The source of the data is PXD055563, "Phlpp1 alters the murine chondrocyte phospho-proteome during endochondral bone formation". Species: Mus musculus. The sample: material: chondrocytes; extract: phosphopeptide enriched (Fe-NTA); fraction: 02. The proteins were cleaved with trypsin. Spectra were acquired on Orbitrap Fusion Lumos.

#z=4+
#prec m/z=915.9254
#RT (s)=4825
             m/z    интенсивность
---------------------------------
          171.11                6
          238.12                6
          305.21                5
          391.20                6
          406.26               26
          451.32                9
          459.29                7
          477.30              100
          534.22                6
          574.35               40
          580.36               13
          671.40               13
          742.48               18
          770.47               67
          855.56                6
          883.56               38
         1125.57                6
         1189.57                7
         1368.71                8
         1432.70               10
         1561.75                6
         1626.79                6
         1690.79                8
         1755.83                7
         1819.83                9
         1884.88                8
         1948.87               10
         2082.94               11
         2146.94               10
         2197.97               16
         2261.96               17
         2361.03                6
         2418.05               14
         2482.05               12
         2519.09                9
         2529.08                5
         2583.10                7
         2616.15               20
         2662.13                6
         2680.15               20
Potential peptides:
1) (+304.21)-TAPPVLPTGYDS(+79.97)EEEEESRPM(+15.99)SYDEK(+304.21) [90%]
2) (+304.21)-TAPPVLPT(+79.97)GYDSEEEEESRPM(+15.99)SYDEK(+304.21) [10%]
Modifications: a TMTpro tag on the N-terminus, phosphorylation on S12, oxidation on M21 and a TMTpro tag on K26
Elemental formula: C142[13C]14H241N32[15N]4O60PS
Cleavages seen: 14 of 25
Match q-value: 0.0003
Organism: Mus musculus
Precursor neutral mass: 3659.672 Da
Labelled peaks (first sequence): cleaved tag 305.21 | b1+ 406.26 | y1+ 451.32 | b2-H2O+ 459.29 | b2+ 477.30 | internal PTGYD 534.22 | b3+ 574.35 | y2+ 580.36 | b4+ 671.40 | a5+ 742.48 | b5+ 770.47 | a6+ 855.56 | b6+ 883.56 | y7-CH4SO+ 1125.57 | y7+ 1189.57 | y9-CH4SO+ 1368.71 | y9+ 1432.70 | y10+ 1561.75 | y11-CH4SO+ 1626.79 | y11+ 1690.79 | y12-CH4SO+ 1755.83 | y12+ 1819.83 | y13-CH4SO+ 1884.88 | y13+ 1948.87 | y15-H3PO4+ 2146.94 | y16-H3PO4+ 2261.96 | y18-H3PO4+ 2482.05 | y19-H3PO4+ 2583.10 | y20-H3PO4+ 2680.15